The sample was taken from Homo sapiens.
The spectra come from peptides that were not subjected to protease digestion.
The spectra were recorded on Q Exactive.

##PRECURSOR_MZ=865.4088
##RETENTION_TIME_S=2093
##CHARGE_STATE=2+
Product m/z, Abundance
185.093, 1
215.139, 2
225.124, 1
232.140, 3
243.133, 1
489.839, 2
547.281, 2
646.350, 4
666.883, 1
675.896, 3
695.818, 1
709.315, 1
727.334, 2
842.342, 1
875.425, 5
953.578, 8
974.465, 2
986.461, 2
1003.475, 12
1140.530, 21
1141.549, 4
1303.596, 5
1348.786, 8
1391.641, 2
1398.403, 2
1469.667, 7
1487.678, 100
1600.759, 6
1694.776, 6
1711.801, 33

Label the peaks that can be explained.
y2 232.140
y5 547.281
y6 646.350
y8 875.425
y9 1003.475
y10 1140.530
y11 1303.596
y12^2 695.818
y13 1487.678
y14 1600.759
b2 243.133
b6 727.334
y9-17 986.461
y13-18 1469.667
b2-18 225.124
a2 215.139
internal PS 185.093

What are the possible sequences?
ELPSYHQNDVSLDRG [very high]

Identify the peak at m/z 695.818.
m/z 695.818 is y12^2: the last 12 residues (SYHQNDVSLDRG), charge 2+.